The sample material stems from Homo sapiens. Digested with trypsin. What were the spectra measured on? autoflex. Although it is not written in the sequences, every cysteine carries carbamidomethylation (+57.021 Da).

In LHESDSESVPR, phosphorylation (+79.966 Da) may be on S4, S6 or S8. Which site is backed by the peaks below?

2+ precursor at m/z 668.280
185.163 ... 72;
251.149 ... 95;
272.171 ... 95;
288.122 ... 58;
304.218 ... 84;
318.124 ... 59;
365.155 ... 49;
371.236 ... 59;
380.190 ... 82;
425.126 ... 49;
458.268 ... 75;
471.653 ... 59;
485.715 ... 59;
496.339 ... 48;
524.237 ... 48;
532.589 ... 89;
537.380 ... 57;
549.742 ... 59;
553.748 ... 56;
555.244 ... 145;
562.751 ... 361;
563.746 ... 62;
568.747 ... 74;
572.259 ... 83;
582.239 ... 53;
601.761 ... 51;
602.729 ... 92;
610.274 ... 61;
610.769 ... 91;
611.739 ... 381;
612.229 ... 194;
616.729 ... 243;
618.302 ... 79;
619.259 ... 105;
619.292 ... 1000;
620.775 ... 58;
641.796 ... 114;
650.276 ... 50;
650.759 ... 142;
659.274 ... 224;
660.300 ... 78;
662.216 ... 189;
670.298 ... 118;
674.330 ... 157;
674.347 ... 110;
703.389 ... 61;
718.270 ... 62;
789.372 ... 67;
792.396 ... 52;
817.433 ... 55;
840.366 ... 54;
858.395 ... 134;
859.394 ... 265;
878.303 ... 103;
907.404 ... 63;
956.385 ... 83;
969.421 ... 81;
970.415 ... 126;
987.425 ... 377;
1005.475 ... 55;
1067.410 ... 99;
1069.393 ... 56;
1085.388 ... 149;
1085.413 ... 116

Evidence: b5 at 662.216, y6 at 674.347 and y7 at 789.372. Fits S4. Does not fit S6. What is seen for b5 at 662.216, y6 at 674.347 and b7 at 878.303 fits S4 and does not fit S8. The site is S4, and the peptide is written LHES[+79.9663]DSESVPR.

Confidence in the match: 99%
Assigned peaks: 272.17 y2; 371.24 y3; 458.27 y4; 674.35 y6; 789.37 y7; 956.39 y8; 1085.41 y9; 611.74 y10(2+); 251.15 b2; 380.19 b3; 662.22 b5; 878.30 b7; 858.40 y8-H3PO4; 987.43 y9-H3PO4; 1067.41 y9-H2O; 562.75 y10-H3PO4(2+); 602.73 y10-H2O(2+); 619.29 prec-H3PO4(2+); 659.27 prec-H2O(2+)